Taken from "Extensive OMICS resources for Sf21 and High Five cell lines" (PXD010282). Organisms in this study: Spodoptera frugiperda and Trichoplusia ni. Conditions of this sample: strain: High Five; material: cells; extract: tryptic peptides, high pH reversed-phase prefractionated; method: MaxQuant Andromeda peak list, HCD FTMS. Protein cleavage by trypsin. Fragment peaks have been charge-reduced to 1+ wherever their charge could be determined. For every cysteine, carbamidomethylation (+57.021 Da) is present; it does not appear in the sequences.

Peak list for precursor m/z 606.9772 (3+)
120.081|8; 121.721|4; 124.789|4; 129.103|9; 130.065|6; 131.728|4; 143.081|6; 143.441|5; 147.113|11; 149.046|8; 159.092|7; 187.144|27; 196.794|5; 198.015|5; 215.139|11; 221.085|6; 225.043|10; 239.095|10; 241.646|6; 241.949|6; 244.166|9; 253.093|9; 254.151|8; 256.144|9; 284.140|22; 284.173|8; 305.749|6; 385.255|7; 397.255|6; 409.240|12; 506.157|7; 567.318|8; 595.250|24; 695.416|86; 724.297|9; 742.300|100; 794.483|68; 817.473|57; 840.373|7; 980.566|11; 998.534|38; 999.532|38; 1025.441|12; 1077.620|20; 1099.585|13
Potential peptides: {"HDSSVSEPWVGLQIHK": "99%"}
PTMs: none
Formula: C81H123N23O25
Share of listed intensity explained: 52%
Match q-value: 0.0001
Species: Trichoplusia ni
Annotation:
y1: 147.113
y2: 284.173
y3: 397.255
y6: 695.416
y7: 794.483
y8: 980.566
y9: 1077.620
b2: 253.093
b7: 742.300
y1-H2O: 129.103
b6-H2O: 595.250
PW-CO internal: 256.144
PW internal: 284.140
imm. W: 159.092